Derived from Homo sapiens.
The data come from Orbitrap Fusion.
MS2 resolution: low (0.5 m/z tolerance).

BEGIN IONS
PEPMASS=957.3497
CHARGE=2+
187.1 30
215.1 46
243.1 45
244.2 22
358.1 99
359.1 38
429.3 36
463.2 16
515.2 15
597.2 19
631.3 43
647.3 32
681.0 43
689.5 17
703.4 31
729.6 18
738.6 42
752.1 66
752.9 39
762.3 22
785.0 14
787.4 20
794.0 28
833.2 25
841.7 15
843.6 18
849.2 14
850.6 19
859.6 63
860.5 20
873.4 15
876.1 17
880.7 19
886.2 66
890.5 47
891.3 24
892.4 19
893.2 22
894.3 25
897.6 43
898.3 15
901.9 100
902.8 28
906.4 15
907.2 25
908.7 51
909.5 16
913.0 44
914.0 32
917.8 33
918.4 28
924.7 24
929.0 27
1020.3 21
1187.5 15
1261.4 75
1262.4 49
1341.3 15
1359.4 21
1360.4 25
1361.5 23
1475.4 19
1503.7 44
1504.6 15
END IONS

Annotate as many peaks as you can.
b3 = 358.1, parent-H3PO4^2 = 908.7, a2 = 215.1, b2 = 243.1, b6 = 681.0, y6-H3PO4 = 647.3, b8-H2O = 907.2, y7-H3PO4 = 762.3, y12-H3PO4 = 1359.4, y9-H3PO4 = 1020.3, y14-H3PO4^2 = 787.4, y12^2 or y13-H3PO4^2 = 729.6, y4 = 463.2

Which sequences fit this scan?
IEDVGS[Phospho]DEEDDS[Phospho]GK[Label:13C(6)15N(2)]DK[Label:13C(6)15N(2)], 99%

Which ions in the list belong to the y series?
y4.

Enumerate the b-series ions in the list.
b2, b3 and b6.

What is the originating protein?
Heat shock protein HSP 90-beta (HSP90AB1, P08238), residues 250 to 265; it is shared, with other genes numbering 1.